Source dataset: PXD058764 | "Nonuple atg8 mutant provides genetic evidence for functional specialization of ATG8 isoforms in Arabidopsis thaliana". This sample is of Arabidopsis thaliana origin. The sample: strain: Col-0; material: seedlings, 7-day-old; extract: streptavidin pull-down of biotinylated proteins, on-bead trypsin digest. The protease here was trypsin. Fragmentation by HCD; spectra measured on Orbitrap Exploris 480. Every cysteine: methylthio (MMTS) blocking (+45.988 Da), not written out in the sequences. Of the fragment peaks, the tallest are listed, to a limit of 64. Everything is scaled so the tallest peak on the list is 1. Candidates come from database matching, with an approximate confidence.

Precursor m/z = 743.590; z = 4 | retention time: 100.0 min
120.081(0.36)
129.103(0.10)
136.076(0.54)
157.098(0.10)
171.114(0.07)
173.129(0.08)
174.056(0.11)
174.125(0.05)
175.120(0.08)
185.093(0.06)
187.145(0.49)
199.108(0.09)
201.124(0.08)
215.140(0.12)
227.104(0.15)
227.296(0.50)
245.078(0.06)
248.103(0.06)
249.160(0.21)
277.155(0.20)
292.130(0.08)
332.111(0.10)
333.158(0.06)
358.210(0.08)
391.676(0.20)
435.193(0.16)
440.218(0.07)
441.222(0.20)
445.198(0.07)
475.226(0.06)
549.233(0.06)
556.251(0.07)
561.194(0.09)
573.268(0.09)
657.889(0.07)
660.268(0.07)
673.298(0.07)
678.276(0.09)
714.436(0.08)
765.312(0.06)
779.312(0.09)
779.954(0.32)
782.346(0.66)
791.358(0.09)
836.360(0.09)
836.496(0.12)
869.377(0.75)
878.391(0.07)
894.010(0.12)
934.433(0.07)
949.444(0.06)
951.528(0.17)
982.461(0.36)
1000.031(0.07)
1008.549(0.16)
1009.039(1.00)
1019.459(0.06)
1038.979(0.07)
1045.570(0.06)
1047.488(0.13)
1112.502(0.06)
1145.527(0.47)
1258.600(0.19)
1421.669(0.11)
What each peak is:
ion	m/z
y(1)	175.120
y(3)	441.222
y(4)	556.251
y(6)	782.346
y(6)++	391.676
y(7)	869.377
y(7)++	435.193
y(8)	982.461
y(9)	1145.527
y(9)++	573.268
y(10)	1258.600
y(11)	1421.669
y(15)++	934.433
y(17)++	1047.488
b(2)	157.098
b(5)	549.233
b(6)	678.276
b(7)	791.358
b(8)	878.391
y(6)-NH3	765.312
y(17)-NH3++	1038.979
b(6)-H2O	660.268
a(2)	129.103
IS-CO internal	173.129
SP internal	185.093
PE-CO internal	199.108
IS internal	201.124
PE internal	227.104
DE internal	245.078
GW[Trp->Kynurenin] internal	248.103
YI-CO internal	249.160
YI internal	277.155
QY internal	292.130
SDE internal	332.111
GFQ internal	333.158
YIY internal	440.218
SDEI internal	445.198
PENGFQ internal	673.298
immonium F	120.081
immonium Y	136.076
Likeliest peptide: VGW[Trp->Kynurenin]SDEISPENGFQYIYLSPEDHER [0.85] / something else [0.15]
Share of listed intensity explained: 62%
Bond coverage: 15 of 24
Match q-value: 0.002
Precursor neutral mass: 2970.331 Da